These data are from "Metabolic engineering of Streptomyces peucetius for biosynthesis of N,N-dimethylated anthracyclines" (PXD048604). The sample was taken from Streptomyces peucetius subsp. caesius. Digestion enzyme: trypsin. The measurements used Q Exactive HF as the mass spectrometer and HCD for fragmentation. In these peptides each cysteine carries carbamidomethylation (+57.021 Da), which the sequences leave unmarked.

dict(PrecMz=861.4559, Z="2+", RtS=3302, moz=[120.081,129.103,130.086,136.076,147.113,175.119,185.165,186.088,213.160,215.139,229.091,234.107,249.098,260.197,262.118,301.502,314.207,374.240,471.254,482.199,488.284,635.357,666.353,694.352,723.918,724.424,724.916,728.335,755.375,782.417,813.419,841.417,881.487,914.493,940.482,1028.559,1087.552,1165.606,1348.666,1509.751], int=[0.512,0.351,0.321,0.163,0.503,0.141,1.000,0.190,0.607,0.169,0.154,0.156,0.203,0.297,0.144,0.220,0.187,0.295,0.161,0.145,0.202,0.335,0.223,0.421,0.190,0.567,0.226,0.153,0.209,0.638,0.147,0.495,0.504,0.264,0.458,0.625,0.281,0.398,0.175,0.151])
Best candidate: VLTDQHFVFFNNLK
P(correct): 0.99
Modified residues: none | Calculated monoisotopic mass: 1720.8937 Da | Precursor error: +2.1 ppm | Organism: Streptomyces peucetius | Observed mass: 1720.897 Da
Interpreted peaks: 120.08: immonium F; 129.10: y1-H2O; 130.09: y1-NH3; 147.11: y1; 185.17: a2; 213.16: b2; 215.14: int. LT; 229.09: int. NN; 260.20: y2; 262.12: int. FN; 314.21: b3; 374.24: y3; 471.25: y4-NH3; 482.20: int. TDQH; 488.28: y4; 635.36: y5; 666.35: a6; 694.35: b6; 755.38: y12 2+; 782.42: y6; 813.42: a7; 841.42: b7; 881.49: y7; 940.48: b8; 1028.56: y8; 1087.55: b9; 1165.61: y9; 1348.67: b11; 1509.75: y12